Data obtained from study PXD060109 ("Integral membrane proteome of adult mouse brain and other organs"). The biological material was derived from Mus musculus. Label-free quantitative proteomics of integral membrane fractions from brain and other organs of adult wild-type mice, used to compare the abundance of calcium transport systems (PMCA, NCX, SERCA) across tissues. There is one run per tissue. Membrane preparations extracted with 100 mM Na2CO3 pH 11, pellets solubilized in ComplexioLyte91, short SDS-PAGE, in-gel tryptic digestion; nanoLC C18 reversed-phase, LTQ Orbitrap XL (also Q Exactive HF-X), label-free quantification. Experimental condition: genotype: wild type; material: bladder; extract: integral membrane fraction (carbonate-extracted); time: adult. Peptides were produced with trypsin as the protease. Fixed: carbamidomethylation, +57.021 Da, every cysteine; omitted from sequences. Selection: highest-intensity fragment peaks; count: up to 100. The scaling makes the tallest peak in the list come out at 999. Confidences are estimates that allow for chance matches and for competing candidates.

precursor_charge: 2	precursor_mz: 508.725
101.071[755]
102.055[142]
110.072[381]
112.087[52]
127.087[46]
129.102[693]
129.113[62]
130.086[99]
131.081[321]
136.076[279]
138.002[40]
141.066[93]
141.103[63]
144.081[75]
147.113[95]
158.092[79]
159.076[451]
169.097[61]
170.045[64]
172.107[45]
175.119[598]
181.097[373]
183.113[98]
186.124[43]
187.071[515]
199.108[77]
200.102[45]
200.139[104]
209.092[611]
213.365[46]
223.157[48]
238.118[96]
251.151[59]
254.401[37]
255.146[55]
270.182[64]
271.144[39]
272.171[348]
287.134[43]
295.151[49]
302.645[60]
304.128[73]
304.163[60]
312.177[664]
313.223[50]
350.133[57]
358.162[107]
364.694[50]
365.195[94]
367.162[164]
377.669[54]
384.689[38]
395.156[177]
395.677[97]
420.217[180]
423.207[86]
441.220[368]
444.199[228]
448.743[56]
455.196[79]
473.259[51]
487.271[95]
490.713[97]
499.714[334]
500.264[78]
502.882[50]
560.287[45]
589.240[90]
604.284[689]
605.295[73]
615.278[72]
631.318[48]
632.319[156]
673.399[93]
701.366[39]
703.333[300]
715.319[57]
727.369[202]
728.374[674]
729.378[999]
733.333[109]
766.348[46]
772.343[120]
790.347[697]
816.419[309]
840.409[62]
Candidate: EPGEYEHR, 99%
Molecular formula: C43H61N13O16
Calculated monoisotopic mass: 1015.4359 Da
Explained intensity: 38%
Protein: Cell surface glycoprotein MUC18 (Mcam, Q8R2Y2)
Protein positions: 86-93
Ions assigned: 102.055 is a1, 110.072 is imm. H, 112.087 is imm. R-NH3, 129.113 is imm. R, 136.076 is imm. Y, 158.092 is y1-NH3, 175.119 is y1, 199.108 is a2, 209.092 is b2-H2O, 295.151 is y2-NH3, 302.645 is y4 2+, 312.177 is y2, 350.133 is internal-GEY, 358.162 is y5-H2O 2+, 367.162 is y5 2+, 395.156 is b4-H2O, 395.677 is y6 2+, 423.207 is y3-H2O, 441.220 is y3, 444.199 is y7 2+, 604.284 is y4, 715.319 is y5-H2O, 772.343 is y6-H2O, 790.347 is y6